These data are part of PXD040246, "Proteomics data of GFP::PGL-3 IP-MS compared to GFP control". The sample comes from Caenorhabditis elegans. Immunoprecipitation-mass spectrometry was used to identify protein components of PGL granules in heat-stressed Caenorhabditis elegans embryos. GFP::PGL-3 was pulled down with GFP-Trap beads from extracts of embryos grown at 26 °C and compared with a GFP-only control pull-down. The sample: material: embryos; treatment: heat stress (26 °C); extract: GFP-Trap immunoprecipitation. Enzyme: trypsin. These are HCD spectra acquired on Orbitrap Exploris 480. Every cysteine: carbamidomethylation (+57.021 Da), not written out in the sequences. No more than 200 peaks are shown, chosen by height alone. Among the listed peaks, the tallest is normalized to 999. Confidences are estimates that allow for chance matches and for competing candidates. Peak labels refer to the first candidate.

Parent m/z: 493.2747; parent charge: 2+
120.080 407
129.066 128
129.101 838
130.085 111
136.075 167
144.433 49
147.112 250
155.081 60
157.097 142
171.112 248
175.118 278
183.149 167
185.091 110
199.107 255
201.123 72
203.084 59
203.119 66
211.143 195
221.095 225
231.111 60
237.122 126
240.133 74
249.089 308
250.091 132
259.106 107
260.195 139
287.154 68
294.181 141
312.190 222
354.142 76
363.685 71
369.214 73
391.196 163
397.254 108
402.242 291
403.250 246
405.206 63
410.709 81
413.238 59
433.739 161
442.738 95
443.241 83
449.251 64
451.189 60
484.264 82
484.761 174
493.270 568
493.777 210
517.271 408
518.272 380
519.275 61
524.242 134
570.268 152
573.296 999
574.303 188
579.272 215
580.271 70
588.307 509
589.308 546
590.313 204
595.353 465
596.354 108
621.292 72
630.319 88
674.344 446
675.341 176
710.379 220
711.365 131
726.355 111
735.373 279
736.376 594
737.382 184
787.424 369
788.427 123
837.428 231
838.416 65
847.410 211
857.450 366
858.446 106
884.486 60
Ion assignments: 147.112 -> y1 +K, 260.195 -> y2 +L, 397.254 -> y3 +H, 595.353 -> y5 +PT, 710.379 -> y6 +D, 857.450 -> y7 +F, 391.196 -> b3 +KFD, 726.355 -> b6 +PTH, 129.101 -> y1-H2O, 130.085 -> y1-NH3, 484.761 -> p-NH3 2+, 449.251 -> internal PTHL, 451.189 -> internal DPTH, 120.080 -> immonium F, 596.354 -> y5 isotope, 858.446 -> y7 isotope
Proposed sequence: KFDPTHLK
ID confidence: 99%
Molecular formula: C46H72N12O12
Backbone bonds with an ion: 6 of 7
Protein match: Cns1/TTC4 wheel domain-containing protein (ttc-4, Q09974)
Residues: 161-168
Order not fixed by the main ion series: P4-T5